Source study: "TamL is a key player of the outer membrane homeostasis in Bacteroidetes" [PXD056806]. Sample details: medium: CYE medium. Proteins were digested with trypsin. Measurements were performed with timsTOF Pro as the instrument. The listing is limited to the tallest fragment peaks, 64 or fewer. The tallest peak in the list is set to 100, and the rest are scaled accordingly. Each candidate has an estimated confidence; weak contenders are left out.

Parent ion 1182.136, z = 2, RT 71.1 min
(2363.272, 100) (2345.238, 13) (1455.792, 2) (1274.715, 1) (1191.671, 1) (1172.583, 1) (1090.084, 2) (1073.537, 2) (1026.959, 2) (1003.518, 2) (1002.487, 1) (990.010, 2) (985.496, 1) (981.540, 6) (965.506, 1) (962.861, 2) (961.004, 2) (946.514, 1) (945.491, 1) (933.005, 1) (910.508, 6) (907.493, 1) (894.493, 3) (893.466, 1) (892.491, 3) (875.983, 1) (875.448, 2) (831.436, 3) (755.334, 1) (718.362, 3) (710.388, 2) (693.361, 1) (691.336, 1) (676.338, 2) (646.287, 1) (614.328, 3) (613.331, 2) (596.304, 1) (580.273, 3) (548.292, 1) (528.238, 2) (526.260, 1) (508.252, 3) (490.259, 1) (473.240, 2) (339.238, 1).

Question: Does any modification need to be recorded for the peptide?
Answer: The answer is no.

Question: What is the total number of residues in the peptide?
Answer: Number of residues: 24.

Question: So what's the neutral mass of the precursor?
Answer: The value is 2362.257 Da, the product of (m/z − 1.00728) and 2.

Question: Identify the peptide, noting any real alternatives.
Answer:
1. LASLNNPSIAPIVAGNLGNGQNTK: high, 99%

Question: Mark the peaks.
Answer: y4-NH3+ (473.24); y4+ (490.26); b6-NH3+ (596.30); b6+ (613.33); b7-NH3+ (693.36); b7+ (710.39); y8+ (831.44); y18++ (875.98); b9-H2O+ (892.49); b9-NH3+ (893.47); b9+ (910.51); y19++ (933.01); y9+ (945.49); b10+ (981.54); y20++ (990.01); y10+ (1002.49); y11+ (1073.54); y22++ (1090.08); y12+ (1172.58); b12+ (1191.67); p+ (2363.27)

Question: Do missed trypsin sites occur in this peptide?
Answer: Missed sites: 0.

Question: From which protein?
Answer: SusC-like TonB-dependent receptor (Fjoh_3525, A5FE36), residues 761 to 784.

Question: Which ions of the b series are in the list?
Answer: b6, b7, b9, b10 and b12.